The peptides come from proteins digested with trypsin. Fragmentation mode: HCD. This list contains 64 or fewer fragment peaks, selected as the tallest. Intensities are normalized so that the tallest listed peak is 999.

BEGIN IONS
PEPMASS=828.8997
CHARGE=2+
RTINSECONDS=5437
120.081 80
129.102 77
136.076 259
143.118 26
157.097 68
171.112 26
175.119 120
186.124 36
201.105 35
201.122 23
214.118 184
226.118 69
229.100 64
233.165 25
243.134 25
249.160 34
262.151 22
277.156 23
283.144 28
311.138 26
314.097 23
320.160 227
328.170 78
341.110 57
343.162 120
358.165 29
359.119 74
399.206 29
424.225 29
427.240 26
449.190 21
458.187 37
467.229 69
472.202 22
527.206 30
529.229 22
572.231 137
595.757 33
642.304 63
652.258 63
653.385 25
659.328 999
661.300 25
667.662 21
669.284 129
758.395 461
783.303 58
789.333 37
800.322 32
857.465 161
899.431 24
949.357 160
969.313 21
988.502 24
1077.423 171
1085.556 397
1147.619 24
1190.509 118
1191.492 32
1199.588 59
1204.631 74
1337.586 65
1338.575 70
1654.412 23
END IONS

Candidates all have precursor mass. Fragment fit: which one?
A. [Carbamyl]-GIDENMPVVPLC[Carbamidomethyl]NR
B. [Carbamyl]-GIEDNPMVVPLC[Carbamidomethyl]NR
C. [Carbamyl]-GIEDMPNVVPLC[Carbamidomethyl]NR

Option B, [Carbamyl]-GIEDNPMVVPLC[Carbamidomethyl]NR.

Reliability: very strong
Assigned peaks: {"y1": 175.119, "a2": 186.124, "internal PM-CO": 201.105, "b2": 214.118, "internal PM": 229.100, "internal IE": 243.134, "internal PMV": 328.170, "internal EDN-H2O": 341.110, "b3": 343.162, "internal EDN": 359.119, "internal PMVV": 427.240, "y3": 449.190, "b4": 458.187, "internal IEDN": 472.202, "b5": 572.231, "y5-NH3": 642.304, "b6-NH3": 652.258, "y5": 659.328, "b6": 669.284, "y6": 758.395, "b7-NH3": 783.303, "b7": 800.322, "y7": 857.465, "y8": 988.502, "y9": 1085.556, "y10": 1199.588}